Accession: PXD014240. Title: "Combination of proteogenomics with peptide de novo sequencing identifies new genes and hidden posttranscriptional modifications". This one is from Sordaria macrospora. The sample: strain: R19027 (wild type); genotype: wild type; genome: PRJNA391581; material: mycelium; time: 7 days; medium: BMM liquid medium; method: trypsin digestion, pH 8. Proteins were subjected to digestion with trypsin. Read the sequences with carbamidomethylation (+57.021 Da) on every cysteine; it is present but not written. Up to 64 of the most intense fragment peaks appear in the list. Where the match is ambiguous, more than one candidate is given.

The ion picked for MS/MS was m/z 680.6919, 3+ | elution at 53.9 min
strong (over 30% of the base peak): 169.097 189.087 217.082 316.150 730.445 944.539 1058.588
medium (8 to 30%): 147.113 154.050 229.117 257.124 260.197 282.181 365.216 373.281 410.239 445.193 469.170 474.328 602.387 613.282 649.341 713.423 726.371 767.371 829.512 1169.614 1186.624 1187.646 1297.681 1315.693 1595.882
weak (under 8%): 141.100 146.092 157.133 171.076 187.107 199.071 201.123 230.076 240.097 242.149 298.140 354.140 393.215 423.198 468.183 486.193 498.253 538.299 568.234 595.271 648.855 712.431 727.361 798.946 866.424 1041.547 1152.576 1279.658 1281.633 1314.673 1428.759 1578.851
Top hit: SEVEPAIQQNDVQQTLLK
Posterior probability: 99%
Mods: none
Molecular formula: C87H146N24O32
Mass error: +0.2 ppm
Backbone bonds with an ion: 14 of 17
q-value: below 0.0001
Protein match: DUF2433 domain-containing protein (SMACR_00681, A0A8S8ZWR2)
Protein positions: 318-335
Observed mass: 2039.054 Da
Residues whose order the peaks leave open: S1-E2, P5-A6
Fragment matches: 147.113 y1, 169.097 int PA, 189.087 a2, 199.071 b2-H2O, 201.123 int EV-CO, 217.082 b2, 229.117 int EV, 230.076 int ND, 242.149 int IQ, 257.124 int QQ, 260.197 y2, 282.181 int PAI, 298.140 b3-H2O, 316.150 b3, 373.281 y3, 410.239 int PAIQ, 445.193 b4, 474.328 y4, 486.193 int QQND, 538.299 int PAIQQ, 595.271 b6-H2O, 602.387 y5, 613.282 b6, 648.855 y11-H2O 2+, 649.341 y11-NH3 2+, 712.431 y6-H2O, 713.423 y6-NH3, 726.371 b7, 730.445 y6, 829.512 y7, 944.539 y8, 1058.588 y9, 1169.614 y10-NH3, 1297.681 y11-NH3, 1578.851 y14-NH3, 1595.882 y14